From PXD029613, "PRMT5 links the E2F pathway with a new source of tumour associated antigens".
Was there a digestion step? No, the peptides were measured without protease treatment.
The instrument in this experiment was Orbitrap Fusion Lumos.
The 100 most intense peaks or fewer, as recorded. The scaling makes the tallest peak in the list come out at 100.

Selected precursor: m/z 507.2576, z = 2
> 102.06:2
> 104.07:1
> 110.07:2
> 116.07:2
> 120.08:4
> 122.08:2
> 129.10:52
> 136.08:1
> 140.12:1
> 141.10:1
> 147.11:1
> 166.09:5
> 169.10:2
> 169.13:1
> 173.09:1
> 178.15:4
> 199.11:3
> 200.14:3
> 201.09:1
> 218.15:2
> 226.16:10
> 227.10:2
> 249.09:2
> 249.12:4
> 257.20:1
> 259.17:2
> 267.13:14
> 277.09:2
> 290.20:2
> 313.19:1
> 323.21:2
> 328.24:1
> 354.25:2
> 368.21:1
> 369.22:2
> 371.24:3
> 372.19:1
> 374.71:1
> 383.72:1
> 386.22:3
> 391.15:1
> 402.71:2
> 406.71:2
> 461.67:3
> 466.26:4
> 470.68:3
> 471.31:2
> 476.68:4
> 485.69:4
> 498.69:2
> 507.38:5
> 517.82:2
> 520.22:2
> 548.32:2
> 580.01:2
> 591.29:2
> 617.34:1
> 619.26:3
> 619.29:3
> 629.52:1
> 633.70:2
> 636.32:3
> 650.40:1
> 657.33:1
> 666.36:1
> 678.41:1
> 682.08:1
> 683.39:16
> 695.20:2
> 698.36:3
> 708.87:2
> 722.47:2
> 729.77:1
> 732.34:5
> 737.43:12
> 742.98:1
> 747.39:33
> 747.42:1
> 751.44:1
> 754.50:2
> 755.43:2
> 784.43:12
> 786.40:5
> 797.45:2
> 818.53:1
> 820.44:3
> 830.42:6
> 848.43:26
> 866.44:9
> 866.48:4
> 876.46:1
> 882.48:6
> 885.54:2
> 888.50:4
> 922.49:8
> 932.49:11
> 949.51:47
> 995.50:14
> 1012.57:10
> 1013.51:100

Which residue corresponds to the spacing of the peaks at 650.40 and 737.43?
The step is 87.03; serine (S) has residue mass 87.03 and matches it.

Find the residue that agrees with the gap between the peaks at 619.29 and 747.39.
The gap amounts to 128.10; the matching residue is lysine (K) at residue mass 128.09.

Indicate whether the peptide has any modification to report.
Yes, the peptide bears oxidation on M1.

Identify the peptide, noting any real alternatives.
1. M(ox)ESRVKTF | 0.99

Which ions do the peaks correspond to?
166.09,y1
267.13,y2
650.40,y5
737.43,y6
369.22,y6(2+)
866.48,y7
277.09,b2
520.22,b4
619.29,b5
747.39,b6
848.43,b7
249.12,y2-H2O
683.39,b6-CH4SO
784.43,b7-CH4SO
830.42,b7-H2O
249.09,a2
591.29,a5
820.44,a7
1013.51,parent
471.31,internal SRVK
102.06,immonium E
120.08,immonium F

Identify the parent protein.
WD repeat-containing protein 43 (WDR43, Q15061), residues 555 to 562.